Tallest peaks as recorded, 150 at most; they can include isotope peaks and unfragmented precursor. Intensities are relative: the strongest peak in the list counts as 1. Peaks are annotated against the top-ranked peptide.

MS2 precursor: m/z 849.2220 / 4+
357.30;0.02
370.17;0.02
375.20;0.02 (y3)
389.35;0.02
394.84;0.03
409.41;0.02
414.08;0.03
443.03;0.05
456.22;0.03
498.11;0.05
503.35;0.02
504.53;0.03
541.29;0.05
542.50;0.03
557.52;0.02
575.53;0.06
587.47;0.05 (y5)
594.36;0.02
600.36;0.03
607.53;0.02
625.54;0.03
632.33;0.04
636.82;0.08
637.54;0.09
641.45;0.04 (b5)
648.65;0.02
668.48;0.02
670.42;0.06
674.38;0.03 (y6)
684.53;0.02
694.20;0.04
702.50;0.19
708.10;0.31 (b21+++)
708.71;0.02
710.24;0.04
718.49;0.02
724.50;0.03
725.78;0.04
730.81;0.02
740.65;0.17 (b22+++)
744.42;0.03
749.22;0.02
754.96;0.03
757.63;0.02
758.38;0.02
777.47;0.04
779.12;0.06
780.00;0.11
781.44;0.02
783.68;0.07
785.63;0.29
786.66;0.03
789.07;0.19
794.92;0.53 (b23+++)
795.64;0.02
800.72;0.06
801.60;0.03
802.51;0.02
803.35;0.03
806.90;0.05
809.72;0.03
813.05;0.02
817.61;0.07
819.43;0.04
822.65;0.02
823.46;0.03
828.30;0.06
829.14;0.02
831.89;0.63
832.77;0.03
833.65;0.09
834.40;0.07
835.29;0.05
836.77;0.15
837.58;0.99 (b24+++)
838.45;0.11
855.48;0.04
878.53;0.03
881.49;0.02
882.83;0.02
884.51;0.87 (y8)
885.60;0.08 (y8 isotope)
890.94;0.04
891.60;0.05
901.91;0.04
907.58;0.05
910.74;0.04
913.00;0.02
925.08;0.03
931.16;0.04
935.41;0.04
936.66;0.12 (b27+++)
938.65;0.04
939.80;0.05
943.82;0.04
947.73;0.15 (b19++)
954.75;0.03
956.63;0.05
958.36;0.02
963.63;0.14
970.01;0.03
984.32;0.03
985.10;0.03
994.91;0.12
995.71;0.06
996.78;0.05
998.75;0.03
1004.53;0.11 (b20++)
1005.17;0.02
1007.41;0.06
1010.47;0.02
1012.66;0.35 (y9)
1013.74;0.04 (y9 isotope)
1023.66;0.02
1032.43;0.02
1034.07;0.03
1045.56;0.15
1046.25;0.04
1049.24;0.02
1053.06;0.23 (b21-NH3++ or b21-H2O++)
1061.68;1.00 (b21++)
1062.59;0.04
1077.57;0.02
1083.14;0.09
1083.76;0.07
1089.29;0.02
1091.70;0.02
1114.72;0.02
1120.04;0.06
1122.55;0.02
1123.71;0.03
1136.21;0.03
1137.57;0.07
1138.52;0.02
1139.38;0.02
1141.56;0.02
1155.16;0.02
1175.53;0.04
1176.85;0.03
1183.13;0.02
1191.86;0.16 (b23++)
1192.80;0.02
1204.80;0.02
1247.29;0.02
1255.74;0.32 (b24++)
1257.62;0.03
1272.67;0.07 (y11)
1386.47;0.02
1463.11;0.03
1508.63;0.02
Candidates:
#1 KLVYHPATPAAGPLHGVALNNPYQPLSVIDLK, 99%
Chemical formula: C158H249N41O42 | Calculated mass: 3392.8609 Da | Explained intensity: 48% | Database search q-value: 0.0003 | From protein: Acetyl-CoA carboxylase 2 (ACC2, B9FK36)

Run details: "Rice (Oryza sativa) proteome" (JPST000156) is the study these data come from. The sample is from Oryza sativa. Shotgun proteogenomics of undifferentiated cultured rice cells to build a proteome database that maps peptides to the rice genome and finds novel gene features. Tryptic digests were analysed unfractionated or after strong cation exchange or isoelectric focusing fractionation. Sample conditions: material: undifferentiated cultured cells; extract: tryptic digest. The proteins had been digested by trypsin. Data were collected on LTQ Orbitrap. Fragment masses are of low resolution, good to about 0.5 m/z.